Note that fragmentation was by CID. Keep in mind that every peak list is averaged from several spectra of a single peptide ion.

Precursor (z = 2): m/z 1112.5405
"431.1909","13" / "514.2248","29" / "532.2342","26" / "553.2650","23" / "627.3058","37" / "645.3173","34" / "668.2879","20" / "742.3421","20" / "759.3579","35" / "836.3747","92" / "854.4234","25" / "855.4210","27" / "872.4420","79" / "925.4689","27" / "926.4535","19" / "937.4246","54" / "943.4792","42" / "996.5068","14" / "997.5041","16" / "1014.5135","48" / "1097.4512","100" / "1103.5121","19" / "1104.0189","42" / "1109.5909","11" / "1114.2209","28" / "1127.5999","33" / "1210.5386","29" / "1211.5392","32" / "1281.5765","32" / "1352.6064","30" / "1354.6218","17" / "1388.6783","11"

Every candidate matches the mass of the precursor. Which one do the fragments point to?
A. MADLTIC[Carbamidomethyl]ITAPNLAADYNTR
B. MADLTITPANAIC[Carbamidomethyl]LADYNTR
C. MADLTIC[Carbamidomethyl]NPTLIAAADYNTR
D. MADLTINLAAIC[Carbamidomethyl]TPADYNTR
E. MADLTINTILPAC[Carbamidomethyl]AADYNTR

Candidate D.

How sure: confident
Peak identities: 431.1909 -> b4; 514.2248 -> b5-H2O; 532.2342 -> b5; 553.2650 -> y4; 627.3058 -> b6-H2O; 645.3173 -> b6; 668.2879 -> y5; 742.3421 -> b7-NH3; 759.3579 -> b7; 836.3747 -> y7; 854.4234 -> b8-H2O; 855.4210 -> b8-NH3; 872.4420 -> b8; 925.4689 -> b9-H2O; 926.4535 -> b9-NH3; 937.4246 -> y8; 943.4792 -> b9; 996.5068 -> b10-H2O; 997.5041 -> b10-H2O+i; 1014.5135 -> b10; 1097.4512 -> y9; 1103.5121 -> precursor-H2O^2; 1104.0189 -> precursor-NH3^2; 1109.5909 -> b11-H2O; 1127.5999 -> b11; 1210.5386 -> y10; 1211.5392 -> y10+i; 1281.5765 -> y11; 1352.6064 -> y12; 1388.6783 -> b13